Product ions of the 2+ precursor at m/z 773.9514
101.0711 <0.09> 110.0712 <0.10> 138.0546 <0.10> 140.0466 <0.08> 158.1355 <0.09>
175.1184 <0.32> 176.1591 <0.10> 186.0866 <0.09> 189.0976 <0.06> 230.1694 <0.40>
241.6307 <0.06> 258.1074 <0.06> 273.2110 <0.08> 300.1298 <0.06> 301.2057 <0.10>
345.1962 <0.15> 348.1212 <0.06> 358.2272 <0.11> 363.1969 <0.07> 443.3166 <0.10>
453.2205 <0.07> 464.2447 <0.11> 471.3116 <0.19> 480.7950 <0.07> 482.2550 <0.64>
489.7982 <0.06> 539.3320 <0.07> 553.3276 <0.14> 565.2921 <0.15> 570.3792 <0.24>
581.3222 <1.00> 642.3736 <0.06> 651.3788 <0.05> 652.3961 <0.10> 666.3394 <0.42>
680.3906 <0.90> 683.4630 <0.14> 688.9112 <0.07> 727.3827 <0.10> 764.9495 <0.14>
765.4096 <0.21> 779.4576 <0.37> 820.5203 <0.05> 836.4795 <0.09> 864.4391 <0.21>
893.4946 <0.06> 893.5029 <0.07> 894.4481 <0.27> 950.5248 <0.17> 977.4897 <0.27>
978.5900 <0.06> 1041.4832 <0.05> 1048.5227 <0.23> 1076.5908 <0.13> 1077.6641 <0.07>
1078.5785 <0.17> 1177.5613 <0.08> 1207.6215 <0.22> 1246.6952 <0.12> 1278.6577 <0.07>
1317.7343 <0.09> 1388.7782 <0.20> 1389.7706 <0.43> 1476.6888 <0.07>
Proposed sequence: (tmt)-AGLVLHSAVHSAR
Match confidence: 99%
Other contenders: none
Formula: C65[13C]4H116N21[15N]O18
Calculated monoisotopic mass: 1545.8942 Da
Error: -3.9 ppm
Matched intensity: 28%
Cleavages seen: 10 of 12
Observed mass: 1545.888 Da
Fragment assignments: 110.07 imm. H | 175.12 y_1 | 230.17 whole tag | 273.21 a_1 | 301.21 b_1 | 358.23 b_2 | 443.32 a_3 | 453.22 y_4-NH3 | 471.31 b_3 | 480.80 b_8-H2O 2+ | 489.80 b_8 2+ | 539.33 b_9 2+ | 570.38 b_4 | 642.37 b_11-H2O 2+ | 651.38 b_11 2+ | 683.46 b_5 | 727.38 y_7 | 764.95 precursor-H2O 2+ | 820.52 b_6 | 864.44 y_8 | 978.59 b_8 | 1076.59 y_10 | 1077.66 b_9 | 1246.70 y_12

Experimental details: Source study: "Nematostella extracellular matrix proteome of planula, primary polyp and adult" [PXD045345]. Sampled organism(s): Nematostella vectensis. Recorded for this sample: material: decellularized mesoglea (extracellular matrix). The proteins underwent trypsin digestion. The mass spectrometer used for acquisition was Q Exactive.